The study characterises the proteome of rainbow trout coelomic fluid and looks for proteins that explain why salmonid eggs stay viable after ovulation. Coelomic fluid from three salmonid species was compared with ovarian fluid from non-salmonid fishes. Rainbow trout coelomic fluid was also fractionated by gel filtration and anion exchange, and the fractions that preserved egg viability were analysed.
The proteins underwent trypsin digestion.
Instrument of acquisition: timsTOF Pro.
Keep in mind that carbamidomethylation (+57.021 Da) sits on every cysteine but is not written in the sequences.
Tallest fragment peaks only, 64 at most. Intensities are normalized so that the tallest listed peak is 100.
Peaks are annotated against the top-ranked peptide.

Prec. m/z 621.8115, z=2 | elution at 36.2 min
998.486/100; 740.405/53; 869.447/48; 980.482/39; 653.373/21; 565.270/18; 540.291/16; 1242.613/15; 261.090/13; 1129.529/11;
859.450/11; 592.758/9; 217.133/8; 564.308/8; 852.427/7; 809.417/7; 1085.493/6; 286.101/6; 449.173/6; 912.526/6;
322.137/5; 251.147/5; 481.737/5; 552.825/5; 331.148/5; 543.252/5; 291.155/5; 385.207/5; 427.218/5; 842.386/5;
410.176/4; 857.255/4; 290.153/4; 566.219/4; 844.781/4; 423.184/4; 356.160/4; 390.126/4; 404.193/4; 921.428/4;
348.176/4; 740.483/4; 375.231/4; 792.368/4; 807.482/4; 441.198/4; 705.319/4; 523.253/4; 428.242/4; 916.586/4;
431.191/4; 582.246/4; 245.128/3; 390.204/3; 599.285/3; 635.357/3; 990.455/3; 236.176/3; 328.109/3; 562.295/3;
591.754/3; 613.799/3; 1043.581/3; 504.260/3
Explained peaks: y8 998.486 | y6 740.405 | y7 869.447 | y8-H2O 980.482 | y5 653.373 | y9++ 565.270 | y4 540.291 | precursor 1242.613 | ME internal 261.090 | y9 1129.529 | a2 217.133 | y7-NH3 852.427 | y3-NH3 410.176 | b3-H2O 356.160 | b2 245.128 | y5-H2O 635.357
ID: LMEESLLHDR
Chance of being right: 99%
Chemical formula: C52H87N15O18S
Mass error: +0.8 ppm
Intensity explained: 63%
Cleavages seen: 6 of 9
Precursor neutral mass: 1241.608 Da